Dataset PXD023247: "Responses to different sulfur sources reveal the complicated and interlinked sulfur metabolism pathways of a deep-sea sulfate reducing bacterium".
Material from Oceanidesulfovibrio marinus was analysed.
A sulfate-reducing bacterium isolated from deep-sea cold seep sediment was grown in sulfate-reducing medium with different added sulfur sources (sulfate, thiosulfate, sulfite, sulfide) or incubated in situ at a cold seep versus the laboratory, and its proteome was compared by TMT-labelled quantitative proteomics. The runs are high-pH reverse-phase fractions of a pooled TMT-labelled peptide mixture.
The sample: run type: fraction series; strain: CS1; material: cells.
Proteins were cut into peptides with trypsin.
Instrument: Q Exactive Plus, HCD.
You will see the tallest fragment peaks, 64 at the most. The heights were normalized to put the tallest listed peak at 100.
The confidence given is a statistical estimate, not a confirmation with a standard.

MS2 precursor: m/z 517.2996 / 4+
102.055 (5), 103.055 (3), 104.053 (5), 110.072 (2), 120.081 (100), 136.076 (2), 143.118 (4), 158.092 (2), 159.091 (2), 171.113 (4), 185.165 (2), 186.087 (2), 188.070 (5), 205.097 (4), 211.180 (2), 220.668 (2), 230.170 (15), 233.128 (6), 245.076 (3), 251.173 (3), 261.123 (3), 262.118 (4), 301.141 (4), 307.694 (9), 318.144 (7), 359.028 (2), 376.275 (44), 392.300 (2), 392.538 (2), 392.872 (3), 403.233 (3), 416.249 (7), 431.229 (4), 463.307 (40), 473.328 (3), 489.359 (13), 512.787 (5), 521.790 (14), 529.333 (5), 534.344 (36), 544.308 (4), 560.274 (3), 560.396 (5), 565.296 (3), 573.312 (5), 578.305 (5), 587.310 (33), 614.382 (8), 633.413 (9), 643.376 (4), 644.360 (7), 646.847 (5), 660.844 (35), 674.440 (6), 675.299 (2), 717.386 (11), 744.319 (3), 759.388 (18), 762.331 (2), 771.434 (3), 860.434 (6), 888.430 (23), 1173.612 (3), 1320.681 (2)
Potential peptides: {"(tmt)-RLDPETTMFLVASK(tmt)": "confident"}
Modified residues: a TMT 6/10/11-plex tag on the N-terminus and a TMT 6/10/11-plex tag on K14 | Formula: C87[13C]8H158N20[15N]2O26S | Calculated mass: 2065.1647 Da | Matched intensity: 65% | Backbone bonds with an ion: 8 of 13 | Precursor neutral mass: 2065.169 Da
Fragment annotation: y1 (376.275) | y2 (463.307) | y3 (534.344) | y4 (633.413) | b3 (614.382) | b3++ (307.694) | b7++ (521.790) | b8 (1173.612) | b8++ (587.310) | b9 (1320.681) | b9++ (660.844) | b10++ (717.386) | b8-H2O++ (578.305) | int VA-CO (143.118) | int VA (171.113) | immonium E (102.055) | immonium M (104.053) | immonium F (120.081) | cleaved tag (230.170)